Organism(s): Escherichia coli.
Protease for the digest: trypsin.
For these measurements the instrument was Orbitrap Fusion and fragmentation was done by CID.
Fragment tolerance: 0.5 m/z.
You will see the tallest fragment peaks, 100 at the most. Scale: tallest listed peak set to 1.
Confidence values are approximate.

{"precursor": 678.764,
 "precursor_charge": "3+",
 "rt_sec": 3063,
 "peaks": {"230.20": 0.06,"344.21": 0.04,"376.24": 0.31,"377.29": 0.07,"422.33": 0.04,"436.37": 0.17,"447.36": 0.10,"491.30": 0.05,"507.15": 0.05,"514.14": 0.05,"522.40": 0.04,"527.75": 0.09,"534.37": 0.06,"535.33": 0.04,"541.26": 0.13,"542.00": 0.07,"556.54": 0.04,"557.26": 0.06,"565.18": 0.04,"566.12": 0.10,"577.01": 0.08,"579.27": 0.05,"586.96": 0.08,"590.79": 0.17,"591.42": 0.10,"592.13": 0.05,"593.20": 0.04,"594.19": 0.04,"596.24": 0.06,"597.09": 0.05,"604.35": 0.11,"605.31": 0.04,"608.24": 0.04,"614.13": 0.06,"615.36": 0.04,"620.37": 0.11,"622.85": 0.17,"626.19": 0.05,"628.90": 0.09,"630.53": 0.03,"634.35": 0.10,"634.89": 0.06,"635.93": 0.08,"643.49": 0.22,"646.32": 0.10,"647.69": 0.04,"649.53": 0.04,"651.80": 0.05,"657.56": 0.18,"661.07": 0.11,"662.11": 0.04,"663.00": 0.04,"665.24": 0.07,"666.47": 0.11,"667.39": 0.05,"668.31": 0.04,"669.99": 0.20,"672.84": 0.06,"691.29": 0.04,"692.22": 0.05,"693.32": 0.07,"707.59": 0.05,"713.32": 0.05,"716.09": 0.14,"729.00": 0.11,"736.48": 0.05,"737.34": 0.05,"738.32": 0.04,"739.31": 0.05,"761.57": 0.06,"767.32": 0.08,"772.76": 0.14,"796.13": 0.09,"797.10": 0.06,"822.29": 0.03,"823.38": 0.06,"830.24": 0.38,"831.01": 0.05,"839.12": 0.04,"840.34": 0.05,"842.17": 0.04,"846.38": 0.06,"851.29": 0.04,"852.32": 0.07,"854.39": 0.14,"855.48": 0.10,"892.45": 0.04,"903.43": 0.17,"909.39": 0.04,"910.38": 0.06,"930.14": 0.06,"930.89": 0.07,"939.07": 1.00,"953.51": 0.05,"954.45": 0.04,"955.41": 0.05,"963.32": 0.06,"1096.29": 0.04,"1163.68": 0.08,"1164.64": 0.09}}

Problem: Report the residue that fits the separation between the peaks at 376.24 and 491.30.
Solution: The observed gap, 115.06, agrees with the residue mass of aspartate (D), 115.03.

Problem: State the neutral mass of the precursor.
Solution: That works out to 2033.270 Da: (m/z − 1.00728) × 3.

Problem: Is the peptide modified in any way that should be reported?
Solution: Yes, this peptide carries a TMT 6/10/11-plex tag on the N-terminus, a TMT 6/10/11-plex tag on K4 and a TMT 6/10/11-plex tag on K12.

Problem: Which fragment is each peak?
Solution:
m/z 376.24: y_1 +K[+229.1629]
m/z 491.30: y_2 +D
m/z 604.35: y_3 +I
m/z 767.32: y_4 +Y
m/z 854.39: y_5 +S
m/z 953.51: y_6 +V
m/z 1163.68: y_8 +PL
m/z 344.21: b_1 +[+229.1629]-N
m/z 436.37: b_4++ +VAK[+229.1629]
m/z 541.26: b_6++ +PL
m/z 590.79: b_7++ +V
m/z 634.35: b_8++ +S
m/z 716.09: b_9++ +Y
m/z 772.76: b_10++ +I
m/z 830.24: b_11++ +D
m/z 377.29: y_1 iso1
m/z 605.31: y_3 iso1
m/z 954.45: y_6 iso1

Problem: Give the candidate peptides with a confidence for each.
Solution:
- [+229.1629]-NVAK[+229.1629]PLVSYIDK[+229.1629], probability 99%